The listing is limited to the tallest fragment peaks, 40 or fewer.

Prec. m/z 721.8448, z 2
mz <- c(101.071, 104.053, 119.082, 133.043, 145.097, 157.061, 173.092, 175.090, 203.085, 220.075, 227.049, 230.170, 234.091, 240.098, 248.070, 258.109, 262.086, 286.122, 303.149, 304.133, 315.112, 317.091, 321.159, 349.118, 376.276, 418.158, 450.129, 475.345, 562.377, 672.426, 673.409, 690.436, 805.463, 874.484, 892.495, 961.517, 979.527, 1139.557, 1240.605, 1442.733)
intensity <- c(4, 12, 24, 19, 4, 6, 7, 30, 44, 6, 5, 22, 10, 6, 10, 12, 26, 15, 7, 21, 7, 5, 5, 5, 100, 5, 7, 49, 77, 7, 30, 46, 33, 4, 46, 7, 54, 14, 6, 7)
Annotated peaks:
* 376.276 = y(1)
* 475.345 = y(2)
* 562.377 = y(3)
* 690.436 = y(4)
* 805.463 = y(5)
* 892.495 = y(6)
* 979.527 = y(7)
* 1139.557 = y(8)
* 1240.605 = y(9)
* 203.085 = b(2)
* 304.133 = b(3)
* 672.426 = y(4)-H2O
* 673.409 = y(4)-NH3
* 874.484 = y(6)-H2O
* 961.517 = y(7)-H2O
* 286.122 = b(3)-H2O
* 175.090 = a(2)
* 145.097 = int AT-CO
* 173.092 = int AT
* 220.075 = int C[Carbamidomethyl]S-CO
* 234.091 = int TC[Carbamidomethyl]-CO
* 248.070 = int C[Carbamidomethyl]S
* 262.086 = int TC[Carbamidomethyl]
* 349.118 = int TC[Carbamidomethyl]S
* 418.158 = int SSDQ
* 450.129 = int C[Carbamidomethyl]SSD
* 101.071 = imm Q
* 104.053 = imm M
* 133.043 = imm C(cam)
* 230.170 = intact tag
Peptide: MATC[Carbamidomethyl]SSDQSVK[TMT6plex] [0.99]
PTMs: carbamidomethylation on C4 and a TMT 6/10/11-plex tag on K11 | Chemical formula: C54[13C]4H100N15[15N]O22S2 | Mass error: +0.4 ppm | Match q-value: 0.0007 | Protein: Nucleoporin SEH1 (SEH1L, Q96EE3) | Protein positions: 27-37 | Taxon: Homo sapiens | Precursor neutral mass: 1441.675 Da | Order taken from the database: M1-A2

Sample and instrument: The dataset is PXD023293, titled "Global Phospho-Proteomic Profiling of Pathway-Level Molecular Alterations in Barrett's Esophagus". Organism: Homo sapiens. Sample conditions: material: esophageal biopsy; multiplexed: Barrett's esophagus, paired adjacent normal and non-Barrett's control biopsies. For digestion, trypsin was used. Spectra from Q Exactive HF-X. These are deconvoluted peaks, so an ion of higher charge, the precursor included, can appear at its 1+ m/z.